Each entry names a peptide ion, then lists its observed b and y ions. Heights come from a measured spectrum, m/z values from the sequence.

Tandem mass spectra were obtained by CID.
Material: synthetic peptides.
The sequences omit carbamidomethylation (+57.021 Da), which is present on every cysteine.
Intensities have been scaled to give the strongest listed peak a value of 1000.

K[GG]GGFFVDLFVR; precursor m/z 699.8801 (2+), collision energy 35
[
Masse 274.187 Int. 110 y(2)
Masse 300.167 Int. 180 b(2)
Masse 357.188 Int. 130 b(3)
Masse 375.700 Int. 40 b(6)^2
Masse 421.256 Int. 420 y(3)
Masse 489.756 Int. 10 b(8)^2
Masse 504.257 Int. 490 b(4)
Masse 534.340 Int. 760 y(4)
Masse 550.300 Int. 10 y(9)^2
Masse 612.824 Int. 20 b(10)^2
Masse 649.367 Int. 850 y(5)
Masse 651.325 Int. 450 b(5)
Masse 748.435 Int. 700 y(6)
Masse 750.393 Int. 490 b(6)
Masse 865.420 Int. 400 b(7)
Masse 895.504 Int. 1000 y(7)
Masse 978.504 Int. 260 b(8)
Masse 1042.572 Int. 250 y(8)
Masse 1099.594 Int. 690 y(9)
Masse 1125.573 Int. 130 b(9)
Masse 1156.615 Int. 290 y(10)
Masse 1224.641 Int. 170 b(10)
]

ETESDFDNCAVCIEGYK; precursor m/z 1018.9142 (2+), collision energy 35
[
Masse 367.198 Int. 120 y(3)
Masse 496.240 Int. 150 y(4)
Masse 562.199 Int. 30 b(5)
Masse 609.324 Int. 120 y(5)
Masse 709.268 Int. 30 b(6)
Masse 738.318 Int. 20 y(12)^2
Masse 769.355 Int. 1000 y(6)
Masse 795.832 Int. 20 y(13)^2
Masse 824.294 Int. 50 b(7)
Masse 839.348 Int. 60 y(14)^2
Masse 868.423 Int. 240 y(7)
Masse 903.869 Int. 70 y(15)^2
Masse 938.337 Int. 40 b(8)
Masse 939.460 Int. 230 y(8)
Masse 954.393 Int. 10 y(16)^2
Masse 1098.368 Int. 50 b(9)
Masse 1099.491 Int. 190 y(9)
Masse 1169.405 Int. 50 b(10)
Masse 1213.534 Int. 190 y(10)
Masse 1268.474 Int. 200 b(11)
Masse 1328.561 Int. 230 y(11)
Masse 1428.504 Int. 30 b(12)
Masse 1475.629 Int. 120 y(12)
Masse 1541.588 Int. 50 b(13)
Masse 1590.656 Int. 60 y(13)
Masse 1670.631 Int. 60 b(14)
Masse 1677.688 Int. 50 y(14)
Masse 1890.716 Int. 40 b(16)
]

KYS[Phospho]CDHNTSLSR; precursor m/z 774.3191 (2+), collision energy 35
[
Masse 262.151 Int. 10 y(2)
Masse 292.166 Int. 70 b(2)
Masse 375.235 Int. 20 y(3)
Masse 462.267 Int. 40 y(4)
Masse 493.165 Int. 20 b(7)^2
Masse 545.241 Int. 20 y(9)^2
Masse 563.315 Int. 20 y(5)
Masse 619.195 Int. 20 b(4)
Masse 628.740 Int. 60 y(10)^2
Masse 677.358 Int. 110 y(6)
Masse 687.263 Int. 20 b(11)^2
Masse 710.272 Int. 1000 y(11)^2
Masse 734.221 Int. 190 b(5)
Masse 814.417 Int. 240 y(7)
Masse 929.444 Int. 30 y(8)
Masse 1089.474 Int. 110 y(9)
Masse 1256.473 Int. 30 y(10)
Masse 1373.519 Int. 20 b(11)
]

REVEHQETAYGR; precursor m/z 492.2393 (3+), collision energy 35
[
Masse 175.119 Int. 10 y(1)
Masse 232.140 Int. 90 y(2)
Masse 257.635 Int. 30 b(4)^2
Masse 284.148 Int. 20 y(5)^2
Masse 286.151 Int. 20 b(2)
Masse 326.164 Int. 350 b(5)^2
Masse 385.219 Int. 30 b(3)
Masse 390.193 Int. 1000 b(6)^2
Masse 395.204 Int. 380 y(3)
Masse 412.698 Int. 180 y(7)^2
Masse 454.715 Int. 800 b(7)^2
Masse 466.241 Int. 270 y(4)
Masse 481.228 Int. 290 y(8)^2
Masse 505.239 Int. 130 b(8)^2
Masse 514.262 Int. 330 b(4)
Masse 540.757 Int. 50 b(9)^2
Masse 567.289 Int. 670 y(5)
Masse 595.283 Int. 20 y(10)^2
Masse 622.289 Int. 40 b(10)^2
Masse 650.799 Int. 20 b(11)^2
Masse 651.321 Int. 900 b(5)
Masse 659.805 Int. 30 y(11)^2
Masse 696.331 Int. 640 y(6)
Masse 779.379 Int. 20 b(6)
Masse 824.390 Int. 190 y(7)
]

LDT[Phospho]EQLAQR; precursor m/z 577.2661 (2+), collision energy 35
[
Masse 175.119 Int. 120 y(1)
Masse 229.118 Int. 130 b(2)
Masse 303.178 Int. 410 y(2)
Masse 374.215 Int. 1000 y(3)
Masse 410.132 Int. 150 b(3)
Masse 463.211 Int. 10 y(7)^2
Masse 487.299 Int. 740 y(4)
Masse 520.724 Int. 110 y(8)^2
Masse 539.175 Int. 150 b(4)
Masse 615.357 Int. 630 y(5)
Masse 667.233 Int. 270 b(5)
Masse 744.400 Int. 270 y(6)
Masse 780.318 Int. 140 b(6)
Masse 851.355 Int. 100 b(7)
Masse 925.414 Int. 180 y(7)
Masse 979.413 Int. 90 b(8)
Masse 1040.441 Int. 30 y(8)
]

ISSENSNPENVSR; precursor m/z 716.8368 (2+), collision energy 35
[
Masse 262.151 Int. 110 y(2)
Masse 361.219 Int. 60 y(3)
Masse 417.198 Int. 20 b(4)
Masse 475.262 Int. 90 y(4)
Masse 508.741 Int. 20 y(9)^2
Masse 531.241 Int. 40 b(5)
Masse 573.263 Int. 30 y(10)^2
Masse 604.305 Int. 40 y(5)
Masse 616.779 Int. 140 y(11)^2
Masse 618.273 Int. 30 b(6)
Masse 660.295 Int. 70 y(12)^2
Masse 701.358 Int. 1000 y(6)
Masse 732.316 Int. 120 b(7)
Masse 815.401 Int. 230 y(7)
Masse 902.433 Int. 180 y(8)
Masse 958.411 Int. 30 b(9)
Masse 1016.476 Int. 170 y(9)
Masse 1072.454 Int. 30 b(10)
Masse 1145.518 Int. 30 y(10)
Masse 1171.523 Int. 90 b(11)
Masse 1232.550 Int. 40 y(11)
Masse 1258.555 Int. 20 b(12)
Masse 1319.582 Int. 10 y(12)
]

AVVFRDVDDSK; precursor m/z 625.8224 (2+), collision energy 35
[
Masse 234.145 Int. 330 y(2)
Masse 270.181 Int. 10 b(3)
Masse 349.172 Int. 280 y(3)
Masse 464.199 Int. 50 y(4)
Masse 491.235 Int. 40 y(8)^2
Masse 540.770 Int. 110 y(9)^2
Masse 563.267 Int. 200 y(5)
Masse 573.351 Int. 40 b(5)
Masse 590.304 Int. 30 y(10)^2
Masse 678.294 Int. 40 y(6)
Masse 688.378 Int. 220 b(6)
Masse 787.446 Int. 80 b(7)
Masse 834.395 Int. 30 y(7)
Masse 902.473 Int. 530 b(8)
Masse 981.464 Int. 70 y(8)
Masse 1017.500 Int. 1000 b(9)
Masse 1080.532 Int. 60 y(9)
Masse 1104.532 Int. 120 b(10)
]

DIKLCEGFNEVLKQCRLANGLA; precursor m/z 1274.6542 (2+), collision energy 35
[
Masse 470.297 Int. 30 b(4)
Masse 558.325 Int. 10 y(6)
Masse 630.328 Int. 30 b(5)
Masse 671.885 Int. 20 y(12)^2
Masse 714.426 Int. 40 y(7)
Masse 759.371 Int. 60 b(6)
Masse 773.900 Int. 10 b(13)^2
Masse 816.392 Int. 20 b(7)
Masse 866.962 Int. 10 y(15)^2
Masse 874.456 Int. 190 y(8)
Masse 895.473 Int. 20 y(16)^2
Masse 917.945 Int. 20 b(15)^2
Masse 959.994 Int. 30 y(17)^2
Masse 963.460 Int. 40 b(8)
Masse 995.995 Int. 40 b(16)^2
Masse 1002.515 Int. 290 y(9)
Masse 1040.009 Int. 100 y(18)^2
Masse 1052.537 Int. 40 b(17)^2
Masse 1077.503 Int. 60 b(9)
Masse 1088.056 Int. 200 b(18)^2
Masse 1096.551 Int. 260 y(19)^2
Masse 1130.610 Int. 280 y(10)
Masse 1145.078 Int. 120 b(19)^2
Masse 1160.599 Int. 210 y(20)^2
Masse 1173.588 Int. 100 b(20)^2
Masse 1206.546 Int. 80 b(10)
Masse 1217.141 Int. 1000 y(21)^2
Masse 1230.130 Int. 500 b(21)^2
Masse 1243.694 Int. 370 y(11)
Masse 1305.614 Int. 40 b(11)
Masse 1342.762 Int. 190 y(12)
Masse 1418.698 Int. 110 b(12)
Masse 1471.805 Int. 80 y(13)
Masse 1546.793 Int. 100 b(13)
Masse 1585.848 Int. 130 y(14)
Masse 1674.852 Int. 40 b(14)
Masse 1732.916 Int. 40 y(15)
Masse 1789.938 Int. 240 y(16)
Masse 1834.883 Int. 20 b(15)
Masse 1918.980 Int. 50 y(17)
Masse 1990.984 Int. 20 b(16)
]